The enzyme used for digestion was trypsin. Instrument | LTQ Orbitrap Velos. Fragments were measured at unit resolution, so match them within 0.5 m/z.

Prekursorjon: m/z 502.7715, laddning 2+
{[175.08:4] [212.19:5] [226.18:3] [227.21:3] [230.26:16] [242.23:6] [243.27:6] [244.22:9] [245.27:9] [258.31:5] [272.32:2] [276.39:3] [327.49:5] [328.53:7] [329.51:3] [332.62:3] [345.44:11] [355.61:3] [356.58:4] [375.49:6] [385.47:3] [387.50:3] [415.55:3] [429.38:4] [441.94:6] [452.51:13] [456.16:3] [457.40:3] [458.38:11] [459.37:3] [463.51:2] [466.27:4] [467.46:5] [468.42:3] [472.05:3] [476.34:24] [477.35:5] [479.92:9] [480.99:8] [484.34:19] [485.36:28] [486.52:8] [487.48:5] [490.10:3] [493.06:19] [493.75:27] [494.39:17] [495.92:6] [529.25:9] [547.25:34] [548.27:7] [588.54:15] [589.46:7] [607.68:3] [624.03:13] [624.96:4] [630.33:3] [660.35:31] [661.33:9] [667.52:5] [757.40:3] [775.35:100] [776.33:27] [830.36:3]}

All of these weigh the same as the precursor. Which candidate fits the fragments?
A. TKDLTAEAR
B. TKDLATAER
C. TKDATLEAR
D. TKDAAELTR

TKDLATAER, labeled B. Matching b and y ions: 12 for A, 14 for B, 12 for C and 12 for D.

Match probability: 99%
Fragment ions: y1 +R 175.08 | y4 +TAE 476.34 | y5 +A 547.25 | y6 +L 660.35 | y7 +D 775.35 | y8(2+) +K 452.51 | b2 +TK 230.26 | b3 +D 345.44 | b4 +L 458.38 | b5 +A 529.25 | b6 +T 630.33 | b8 +AE 830.36 | y7-H2O 757.40 | b2-H2O 212.19 | parent-H2O(2+) 493.75 | y4+i 477.35 | y5+i 548.27 | y6+i 661.33 | y7+i 776.33